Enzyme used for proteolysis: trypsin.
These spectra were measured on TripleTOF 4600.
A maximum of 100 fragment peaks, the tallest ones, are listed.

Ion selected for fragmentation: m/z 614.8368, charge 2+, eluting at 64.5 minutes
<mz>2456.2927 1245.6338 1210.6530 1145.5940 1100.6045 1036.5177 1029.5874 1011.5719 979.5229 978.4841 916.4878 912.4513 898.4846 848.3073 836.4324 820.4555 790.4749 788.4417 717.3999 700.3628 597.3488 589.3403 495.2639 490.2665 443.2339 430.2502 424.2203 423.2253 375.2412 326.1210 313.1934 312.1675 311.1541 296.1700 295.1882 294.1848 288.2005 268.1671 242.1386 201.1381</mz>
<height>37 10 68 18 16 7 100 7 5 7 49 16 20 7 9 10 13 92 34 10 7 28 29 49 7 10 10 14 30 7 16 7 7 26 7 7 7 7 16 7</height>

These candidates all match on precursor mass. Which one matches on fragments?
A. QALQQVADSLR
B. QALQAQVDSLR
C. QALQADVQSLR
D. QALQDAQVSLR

B: QALQAQVDSLR. Matched fragment ions of the b and y series: 7 for A, 9 for B, 7 for C and 6 for D.

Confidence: 99%
Peak identities: y2 at 288.2005, b3-NH3 at 296.1700, b3 at 313.1934, y3 at 375.2412, b4-NH3 at 424.2203, y4 at 490.2665, b5-NH3 at 495.2639, y5 at 589.3403, y6-NH3 at 700.3628, y6 at 717.3999, y7 at 788.4417, b8-H2O at 836.4324, y8-H2O at 898.4846, y8 at 916.4878, y9-H2O at 1011.5719, y9 at 1029.5874, y10 at 1100.6045